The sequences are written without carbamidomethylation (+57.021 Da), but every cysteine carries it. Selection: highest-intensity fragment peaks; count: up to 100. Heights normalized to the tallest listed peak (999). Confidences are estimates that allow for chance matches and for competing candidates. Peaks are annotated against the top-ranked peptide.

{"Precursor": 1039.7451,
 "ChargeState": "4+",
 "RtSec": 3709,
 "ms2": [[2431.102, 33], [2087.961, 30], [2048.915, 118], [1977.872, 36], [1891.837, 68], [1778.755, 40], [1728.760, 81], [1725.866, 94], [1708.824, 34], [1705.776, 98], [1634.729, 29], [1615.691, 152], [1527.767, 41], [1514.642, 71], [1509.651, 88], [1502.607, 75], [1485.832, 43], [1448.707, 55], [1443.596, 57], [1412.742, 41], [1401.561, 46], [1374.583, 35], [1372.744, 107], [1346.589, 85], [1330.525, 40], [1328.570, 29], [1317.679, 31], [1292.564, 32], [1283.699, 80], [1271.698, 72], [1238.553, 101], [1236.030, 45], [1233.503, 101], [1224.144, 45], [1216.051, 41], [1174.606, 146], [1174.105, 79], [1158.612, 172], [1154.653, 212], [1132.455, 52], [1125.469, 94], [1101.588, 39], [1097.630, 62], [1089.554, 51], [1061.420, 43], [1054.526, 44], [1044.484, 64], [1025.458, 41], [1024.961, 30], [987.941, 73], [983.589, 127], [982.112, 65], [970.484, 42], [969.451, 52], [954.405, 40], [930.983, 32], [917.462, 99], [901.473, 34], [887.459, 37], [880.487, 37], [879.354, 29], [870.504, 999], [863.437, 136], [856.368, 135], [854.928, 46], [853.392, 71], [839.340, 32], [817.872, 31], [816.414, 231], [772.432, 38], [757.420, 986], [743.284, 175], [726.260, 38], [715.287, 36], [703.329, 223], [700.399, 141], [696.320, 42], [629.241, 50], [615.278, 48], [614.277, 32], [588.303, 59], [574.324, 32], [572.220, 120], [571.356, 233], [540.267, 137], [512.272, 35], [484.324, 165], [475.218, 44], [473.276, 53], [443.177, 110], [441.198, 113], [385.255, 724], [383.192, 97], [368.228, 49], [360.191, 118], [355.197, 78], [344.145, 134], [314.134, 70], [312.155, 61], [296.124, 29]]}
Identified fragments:
385.255 → y3+ +PIR
484.324 → y4+ +V
571.356 → y5+ +S
700.399 → y6+ +E
757.420 → y7+ +G
870.504 → y8+ +I
983.589 → y9+ +I
1097.630 → y10+ +N
1154.653 → y11+ +G
1283.699 → y12+ +E
1412.742 → y13+ +E
1527.767 → y14+ +D
1725.866 → y16+ +PT
863.437 → y16++
1054.526 → y20++
344.145 → b3+ +DLD
441.198 → b4+ +P
540.267 → b5+ +V
703.329 → b6+ +Y
816.414 → b7+ +L
917.462 → b8+ +T
1977.872 → b17+
2048.915 → b18+ +A
1024.961 → b18++
2431.102 → b22+
1216.051 → b22++
368.228 → y3-NH3+
1708.824 → y16-NH3+
854.928 → y16-NH3++
970.484 → b9-H2O+
1634.729 → b30-H2O++
512.272 → a5+
296.124 → internal PTD-H2O
312.155 → internal DPV
314.134 → internal PTD
360.191 → internal PVY
383.192 → internal PGDI
443.177 → internal PTDE
473.276 → internal PVYL
475.218 → internal DPVY
572.220 → internal PTDEE
574.324 → internal PVYLT
629.241 → internal PTDEEG
1025.458 → b18++ M+1
Proposed peptides:
  DLDPVYLTADEEDDMRVAPGDIPTDEEGNIIGESVPIR (99%)
PTMs: none
Theoretical neutral mass: 4154.9478 Da
Precursor mass error: +0.8 ppm
Explained intensity: 64%
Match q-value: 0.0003
Neutral mass: 4154.951 Da
Order taken from the database: D1-D3, A9-V17, P19-I22, P23-T24, P36-R38

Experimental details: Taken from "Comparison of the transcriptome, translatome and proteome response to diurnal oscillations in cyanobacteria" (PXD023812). Species sampled: Synechocystis sp. PCC 6803 substr. GT-I. The protease used was trypsin. Instrument and fragmentation method: Q Exactive HF, HCD.